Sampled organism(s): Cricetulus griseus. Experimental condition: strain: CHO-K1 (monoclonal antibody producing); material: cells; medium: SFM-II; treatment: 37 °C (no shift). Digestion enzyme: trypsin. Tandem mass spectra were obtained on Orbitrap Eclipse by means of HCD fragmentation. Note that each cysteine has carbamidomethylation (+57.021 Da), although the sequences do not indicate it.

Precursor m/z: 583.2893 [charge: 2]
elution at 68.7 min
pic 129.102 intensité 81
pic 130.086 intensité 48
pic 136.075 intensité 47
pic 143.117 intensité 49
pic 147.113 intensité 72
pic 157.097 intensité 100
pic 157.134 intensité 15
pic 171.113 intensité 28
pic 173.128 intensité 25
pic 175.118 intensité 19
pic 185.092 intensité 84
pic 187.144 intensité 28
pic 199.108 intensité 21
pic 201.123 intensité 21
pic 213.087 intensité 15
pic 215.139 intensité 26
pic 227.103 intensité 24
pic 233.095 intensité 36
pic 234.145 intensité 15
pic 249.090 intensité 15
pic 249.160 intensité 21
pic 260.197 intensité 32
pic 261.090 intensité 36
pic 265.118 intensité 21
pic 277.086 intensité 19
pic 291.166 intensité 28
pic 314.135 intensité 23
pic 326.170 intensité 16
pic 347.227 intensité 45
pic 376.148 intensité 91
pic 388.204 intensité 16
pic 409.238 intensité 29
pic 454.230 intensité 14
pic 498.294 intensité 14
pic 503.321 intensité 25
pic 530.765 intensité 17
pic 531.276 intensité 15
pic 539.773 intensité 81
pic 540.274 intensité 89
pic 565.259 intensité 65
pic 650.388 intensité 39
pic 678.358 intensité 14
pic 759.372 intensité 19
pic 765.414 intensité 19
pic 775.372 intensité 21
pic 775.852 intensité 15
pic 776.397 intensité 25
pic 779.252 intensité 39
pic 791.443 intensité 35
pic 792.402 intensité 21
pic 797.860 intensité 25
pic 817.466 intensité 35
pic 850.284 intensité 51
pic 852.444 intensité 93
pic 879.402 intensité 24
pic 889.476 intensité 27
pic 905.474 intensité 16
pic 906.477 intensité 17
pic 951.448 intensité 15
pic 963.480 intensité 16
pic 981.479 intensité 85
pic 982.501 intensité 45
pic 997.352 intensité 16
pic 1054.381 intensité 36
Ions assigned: 129.10 -> y1-H2O, 130.09 -> y1-NH3, 147.11 -> y1, 157.10 -> a2, 185.09 -> b2, 260.20 -> y2, 314.14 -> b3, 347.23 -> y3, 503.32 -> y5, 530.77 -> y10-H2O²⁺, 539.77 -> y10²⁺, 540.27 -> y10²⁺ isotope, 650.39 -> y6, 765.41 -> y7, 852.44 -> y8, 963.48 -> y9-H2O, 981.48 -> y9
Rank 1: SPESDFGVSLK
Assignment confidence: confident, 99%
Mods: none
Chemical formula: C51H80N12O19
Calculated monoisotopic mass: 1164.5663 Da
Backbone bonds with an ion: 9 of 10
Specificity: one end was not made by the enzyme
Order taken from the database: G7-V8